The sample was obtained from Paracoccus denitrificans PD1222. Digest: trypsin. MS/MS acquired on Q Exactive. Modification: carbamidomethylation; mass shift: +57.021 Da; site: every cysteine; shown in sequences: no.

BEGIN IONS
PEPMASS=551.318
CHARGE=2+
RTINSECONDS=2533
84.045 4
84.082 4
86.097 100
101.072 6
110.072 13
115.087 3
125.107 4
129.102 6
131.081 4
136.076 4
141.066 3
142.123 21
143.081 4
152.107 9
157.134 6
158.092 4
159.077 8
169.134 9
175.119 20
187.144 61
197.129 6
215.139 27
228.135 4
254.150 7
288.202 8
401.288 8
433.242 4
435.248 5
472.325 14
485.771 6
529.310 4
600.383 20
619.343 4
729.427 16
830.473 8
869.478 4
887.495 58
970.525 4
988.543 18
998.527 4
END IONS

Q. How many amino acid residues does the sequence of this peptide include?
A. Residue count: 10.

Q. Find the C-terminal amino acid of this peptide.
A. Arginine, written R.

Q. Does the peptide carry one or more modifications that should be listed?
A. Modifications to report: none.

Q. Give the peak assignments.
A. 175.119 (y1+ +R), 288.202 (y2+ +L), 401.288 (y3+ +L), 472.325 (y4+ +A), 600.383 (y5+ +Q), 729.427 (y6+ +E), 830.473 (y7+ +T), 887.495 (y8+ +G), 988.543 (y9+ +T), 215.139 (b2+ +LT), 158.092 (y1-NH3+), 869.478 (y8-H2O+), 435.248 (y8-H2O++), 970.525 (y9-H2O+), 485.771 (y9-H2O++), 197.129 (b2-H2O+), 254.150 (b3-H2O+), 187.144 (a2+), 131.081 (internal TG-CO), 141.066 (internal TG-H2O), 159.077 (internal TG), 84.045 (imm E-H2O), 86.097 (imm L/I), 101.072 (imm Q)

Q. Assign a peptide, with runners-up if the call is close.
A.
- LTGTEQALLR - 99%

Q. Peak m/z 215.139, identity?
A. The ion b2+ gives the peak at m/z 215.139; it corresponds to the first 2 residues (LT), charge 1+.

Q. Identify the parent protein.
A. Two component transcriptional regulator, winged helix family (Pden_2600, A1B593), residues 161 to 170.